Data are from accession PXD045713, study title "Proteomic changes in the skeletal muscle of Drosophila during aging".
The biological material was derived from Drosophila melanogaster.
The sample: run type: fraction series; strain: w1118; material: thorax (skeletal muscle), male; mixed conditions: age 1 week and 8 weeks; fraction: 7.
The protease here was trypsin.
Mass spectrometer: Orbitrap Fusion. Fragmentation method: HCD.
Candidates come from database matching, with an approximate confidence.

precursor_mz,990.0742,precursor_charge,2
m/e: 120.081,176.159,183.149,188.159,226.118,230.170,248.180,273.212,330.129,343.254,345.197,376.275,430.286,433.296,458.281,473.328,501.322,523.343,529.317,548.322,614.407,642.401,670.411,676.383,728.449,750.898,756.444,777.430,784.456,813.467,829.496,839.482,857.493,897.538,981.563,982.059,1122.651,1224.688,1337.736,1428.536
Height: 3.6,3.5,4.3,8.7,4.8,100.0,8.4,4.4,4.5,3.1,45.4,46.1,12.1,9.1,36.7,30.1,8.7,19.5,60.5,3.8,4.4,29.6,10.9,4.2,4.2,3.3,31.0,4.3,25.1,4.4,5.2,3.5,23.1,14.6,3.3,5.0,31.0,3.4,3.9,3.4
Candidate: [TMT6plex]-DLALNTPQLNFFK[TMT6plex] (99%)
Elemental formula: C87[13C]8H149N19[15N]2O24; Explained intensity: 84%; Backbone bonds with an ion: 11 of 12; Order taken from the database: P7-Q8
Interpreted peaks:
376.275,y1
523.343,y2
670.411,y3
784.456,y4
897.538,y5
1122.651,y7
1337.736,y9
345.197,b1
458.281,b2
529.317,b3
642.401,b4
756.444,b5
857.493,b6
839.482,b6-H2O
430.286,a2
501.322,a3
614.407,a4
728.449,a5
829.496,a6
981.563,precursor-NH3 2+
226.118,internal-PQ
120.081,immonium F
230.170,cleaved tag
982.059,precursor-NH3 2+ isotope